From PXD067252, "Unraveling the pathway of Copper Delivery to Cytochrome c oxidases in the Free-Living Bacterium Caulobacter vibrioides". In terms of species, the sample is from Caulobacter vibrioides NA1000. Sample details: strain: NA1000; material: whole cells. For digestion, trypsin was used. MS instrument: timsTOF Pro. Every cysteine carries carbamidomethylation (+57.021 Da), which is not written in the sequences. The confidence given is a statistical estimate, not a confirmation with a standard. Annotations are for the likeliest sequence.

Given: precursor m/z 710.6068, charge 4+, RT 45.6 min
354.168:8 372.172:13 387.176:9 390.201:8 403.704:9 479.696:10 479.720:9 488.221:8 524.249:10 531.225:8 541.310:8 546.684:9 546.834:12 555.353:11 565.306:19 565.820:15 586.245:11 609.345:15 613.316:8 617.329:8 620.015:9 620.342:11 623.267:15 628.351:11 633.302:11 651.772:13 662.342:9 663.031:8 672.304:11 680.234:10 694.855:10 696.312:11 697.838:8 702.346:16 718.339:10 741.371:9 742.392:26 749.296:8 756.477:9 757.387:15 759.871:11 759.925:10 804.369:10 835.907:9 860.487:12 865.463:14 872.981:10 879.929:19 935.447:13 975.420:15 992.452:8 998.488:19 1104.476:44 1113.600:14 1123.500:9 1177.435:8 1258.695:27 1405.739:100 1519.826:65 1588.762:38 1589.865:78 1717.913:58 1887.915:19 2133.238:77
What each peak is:
479.696 → b_10-NH3++
488.221 → b_10++
633.302 → b_6
672.304 → b_7-H2O
694.855 → y_11-NH3++
759.925 → y_12++
804.369 → b_8
975.420 → b_10
1104.476 → b_11-H2O
1258.695 → y_10
1405.739 → y_11
1589.865 → y_13
1717.913 → y_14
Candidate: KGNEGFGNGNFQALFESIELDQIRR
How sure: 90%
PTMs: none
Formula: C124H191N37O40
Calculated monoisotopic mass: 2838.4049 Da
Error: -2.4 ppm
Matched intensity: 35%
Bonds covered: 8 of 24
Precursor neutral mass: 2838.398 Da
Order taken from the database: K1-F6, G7-N8, G9-N10, E16-R25